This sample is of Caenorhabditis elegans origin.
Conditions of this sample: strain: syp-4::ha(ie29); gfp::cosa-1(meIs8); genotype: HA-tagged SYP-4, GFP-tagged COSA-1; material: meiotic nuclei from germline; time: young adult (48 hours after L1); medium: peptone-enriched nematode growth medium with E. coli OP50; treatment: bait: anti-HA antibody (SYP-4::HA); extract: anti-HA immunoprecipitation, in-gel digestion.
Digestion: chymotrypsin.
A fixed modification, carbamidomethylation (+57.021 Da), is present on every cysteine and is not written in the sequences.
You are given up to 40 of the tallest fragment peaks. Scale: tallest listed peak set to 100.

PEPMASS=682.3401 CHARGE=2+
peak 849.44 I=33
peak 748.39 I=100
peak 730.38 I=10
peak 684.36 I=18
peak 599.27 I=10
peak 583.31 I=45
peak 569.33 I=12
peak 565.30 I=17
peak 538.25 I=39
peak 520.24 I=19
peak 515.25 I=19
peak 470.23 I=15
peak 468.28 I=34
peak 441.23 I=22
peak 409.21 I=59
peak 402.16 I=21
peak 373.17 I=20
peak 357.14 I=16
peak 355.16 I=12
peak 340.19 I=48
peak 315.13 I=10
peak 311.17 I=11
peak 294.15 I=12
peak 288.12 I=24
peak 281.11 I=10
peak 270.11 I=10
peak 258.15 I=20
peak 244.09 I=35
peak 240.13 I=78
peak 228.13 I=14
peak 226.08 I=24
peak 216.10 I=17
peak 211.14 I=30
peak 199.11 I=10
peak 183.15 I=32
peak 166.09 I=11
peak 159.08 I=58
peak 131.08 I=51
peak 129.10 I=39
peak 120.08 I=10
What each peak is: y1 166.09; y2 281.11; y3 409.21; y4 538.25; y6 748.39; y7 849.44; b2 159.08; b3 288.12; b4 402.16; b5 515.25; y4-H2O 520.24; y6-H2O 730.38; b3-H2O 270.11; b6-NH3 599.27; a2 131.08; int(PI-CO) 183.15; int(TP) 199.11; int(PI) 211.14; int(EN-CO) 216.10; int(EN-H2O) 226.08; int(NL) 228.13; int(EK-H2O) 240.13; int(EN) 244.09; int(EK) 258.15; int(AEN) 315.13; int(PIE) 340.19; int(EKD-H2O) 355.16; int(EKD) 373.17; int(TPIE) 441.23; int(PIEK) 468.28; int(PIEKD) 583.31; Imm-F 120.08
Proposed peptides:
1. SAENLTPIEKDF [near certain, 99%]
Elemental formula: C60H94N14O22; Theoretical neutral mass: 1362.6667 Da; Intensity explained: 87%; Backbone bonds with an ion: 9 of 11; Protein: RNA helicase (ddx-17, Q9XUW5); Location: 83-94; Organism: Caenorhabditis elegans; Measured neutral mass: 1362.666 Da; Order not fixed by the main ion series: S1-A2, P7-I8